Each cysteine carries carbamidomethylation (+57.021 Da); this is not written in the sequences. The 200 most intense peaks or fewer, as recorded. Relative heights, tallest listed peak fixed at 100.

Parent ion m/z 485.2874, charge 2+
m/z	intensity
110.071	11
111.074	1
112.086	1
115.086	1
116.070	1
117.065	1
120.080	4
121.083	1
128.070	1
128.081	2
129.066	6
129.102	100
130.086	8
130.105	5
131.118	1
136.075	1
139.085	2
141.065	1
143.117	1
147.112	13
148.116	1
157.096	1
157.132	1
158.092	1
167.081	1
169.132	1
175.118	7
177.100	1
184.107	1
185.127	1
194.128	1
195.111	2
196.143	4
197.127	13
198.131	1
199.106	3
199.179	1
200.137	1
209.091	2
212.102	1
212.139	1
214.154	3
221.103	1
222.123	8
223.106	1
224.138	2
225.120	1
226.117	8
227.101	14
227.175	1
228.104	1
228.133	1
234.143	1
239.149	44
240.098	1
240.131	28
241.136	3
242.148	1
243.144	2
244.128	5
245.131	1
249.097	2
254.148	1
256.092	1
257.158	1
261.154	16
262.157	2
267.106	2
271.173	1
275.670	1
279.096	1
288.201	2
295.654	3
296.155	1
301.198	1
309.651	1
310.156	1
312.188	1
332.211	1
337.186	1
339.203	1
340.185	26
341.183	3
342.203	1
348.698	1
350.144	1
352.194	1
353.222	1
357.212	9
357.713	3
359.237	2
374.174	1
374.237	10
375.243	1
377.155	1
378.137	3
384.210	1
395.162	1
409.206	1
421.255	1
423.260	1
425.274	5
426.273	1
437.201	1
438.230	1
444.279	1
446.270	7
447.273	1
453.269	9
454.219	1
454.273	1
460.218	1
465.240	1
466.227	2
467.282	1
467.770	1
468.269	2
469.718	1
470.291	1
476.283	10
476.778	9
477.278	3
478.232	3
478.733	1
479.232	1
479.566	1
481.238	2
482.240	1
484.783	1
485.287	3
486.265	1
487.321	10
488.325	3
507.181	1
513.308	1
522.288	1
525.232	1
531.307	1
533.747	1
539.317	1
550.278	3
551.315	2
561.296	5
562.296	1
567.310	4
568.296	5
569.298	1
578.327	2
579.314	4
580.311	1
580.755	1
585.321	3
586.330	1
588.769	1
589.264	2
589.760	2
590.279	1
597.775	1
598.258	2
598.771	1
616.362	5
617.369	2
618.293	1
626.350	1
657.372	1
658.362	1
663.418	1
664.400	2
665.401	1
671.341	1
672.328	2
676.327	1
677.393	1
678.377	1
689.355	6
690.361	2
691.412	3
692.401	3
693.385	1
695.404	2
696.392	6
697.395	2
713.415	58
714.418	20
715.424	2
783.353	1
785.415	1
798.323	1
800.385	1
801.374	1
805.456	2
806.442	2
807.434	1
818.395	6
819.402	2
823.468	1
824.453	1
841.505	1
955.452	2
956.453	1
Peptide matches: {"QKPELLNK": "very strong, 99%"}
Modified residues: none
Molecular formula: C43H76N12O13
Mass error: -5.4 ppm
Backbone bonds with an ion: 7 of 7
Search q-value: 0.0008
Protein: FACT complex subunit SPT16 (SUPT16H, Q9Y5B9)
Protein's organism: Homo sapiens
Observed mass: 968.560 Da
Fragment annotation: y1-H2O 129.102, y1-NH3 130.086, y1-H2O 13C 130.105, y1 147.112, y1 13C 148.116, int. PE-CO 199.106, int. LL-CO 199.179, int. LN-CO 200.137, int. PE-H2O 209.091, int. PE 227.101, int. LL 227.175, int. PE 13C 228.104, int. LN 228.133, b2-H2O 239.149, b2-NH3 240.131, b2-NH3 13C 241.136, y2-H2O 243.144, y2-NH3 244.128, y2-NH3 13C 245.131, b2 257.158, y2 261.154, y2 13C 262.157, b3-NH3 337.186, int. PEL 340.185, y6-NH3²⁺ 348.698, y6²⁺ 357.212, y6²⁺ 13C 357.713, y3 374.237, y3 13C 375.243, y7²⁺ 421.255, int. PELL 453.269, int. PELL 13C 454.273, b4-H2O 465.240, b4-NH3 466.227, y4-NH3 470.291, precursor-H2O²⁺ 476.283, precursor-NH3²⁺ 476.778, precursor-NH3²⁺ 13C 477.278, precursor²⁺ 485.287, y4 487.321, y4 13C 488.325, int. PELLN 567.310, b5-H2O 578.327, b5-NH3 579.314, y5 616.362, y5 13C 617.369, b6-H2O 691.412, y6-H2O 695.404, y6-NH3 696.392, y6-NH3 13C 697.395, y6 713.415, y6 13C 714.418, y6 13C2 715.424, b7-H2O 805.456, b7-NH3 806.442, b7 823.468, y7 841.505

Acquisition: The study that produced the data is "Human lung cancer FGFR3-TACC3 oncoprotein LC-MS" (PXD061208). The specimen is from Homo sapiens. Recorded for this sample: strain: A549; material: cell lysate immunoprecipitate; extract: anti-FLAG immunoprecipitation. The protein sample was treated with trypsin for digestion. Run on Orbitrap Exploris 480, fragmented with HCD.